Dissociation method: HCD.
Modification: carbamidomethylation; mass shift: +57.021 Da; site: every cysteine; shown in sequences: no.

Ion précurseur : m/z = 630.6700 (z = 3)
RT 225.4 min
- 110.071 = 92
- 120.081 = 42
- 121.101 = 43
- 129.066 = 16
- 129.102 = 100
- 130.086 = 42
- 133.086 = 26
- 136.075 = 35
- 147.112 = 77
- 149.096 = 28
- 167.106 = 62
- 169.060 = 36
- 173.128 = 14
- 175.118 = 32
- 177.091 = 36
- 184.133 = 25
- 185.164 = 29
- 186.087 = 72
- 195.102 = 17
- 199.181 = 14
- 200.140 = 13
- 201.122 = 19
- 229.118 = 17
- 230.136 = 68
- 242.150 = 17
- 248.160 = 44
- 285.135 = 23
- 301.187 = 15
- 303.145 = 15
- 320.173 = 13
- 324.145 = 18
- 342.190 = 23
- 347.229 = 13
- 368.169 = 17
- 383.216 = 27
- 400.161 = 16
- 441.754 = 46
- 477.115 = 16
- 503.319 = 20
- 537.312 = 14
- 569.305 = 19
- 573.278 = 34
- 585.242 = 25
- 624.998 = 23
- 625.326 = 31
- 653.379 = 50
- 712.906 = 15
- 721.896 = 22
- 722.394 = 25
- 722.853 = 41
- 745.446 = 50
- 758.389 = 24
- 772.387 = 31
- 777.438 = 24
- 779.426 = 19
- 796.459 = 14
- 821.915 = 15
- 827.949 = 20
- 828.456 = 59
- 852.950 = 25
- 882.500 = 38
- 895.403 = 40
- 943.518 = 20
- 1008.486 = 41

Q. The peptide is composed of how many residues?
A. Number of residues: 17.

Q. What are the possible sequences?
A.
- GQFDHPNVIHLEGVVTK (0.90)

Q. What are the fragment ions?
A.
  110.071 H immonium
  120.081 F immonium
  129.102 y1-H2O
  130.086 y1-NH3
  147.112 y1
  169.060 b2-NH3
  173.128 internal VT-CO
  186.087 b2
  201.122 internal VT
  248.160 y2
  347.229 y3
  400.161 internal FDH
  441.754 y8 2+
  503.319 y5
  573.278 b10 2+
  585.242 b5
  624.998 precursor-NH3 3+
  653.379 y12 2+
  712.906 y13-H2O 2+
  722.853 b13 2+
  745.446 y7
  772.387 b14 2+
  779.426 y14 2+
  821.915 b15 2+
  852.950 y15 2+
  882.500 y8
  895.403 b8
  1008.486 b9

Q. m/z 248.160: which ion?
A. Ion: y2. m/z: 248.160. Corresponds to the last 2 residues (TK), charge 1+.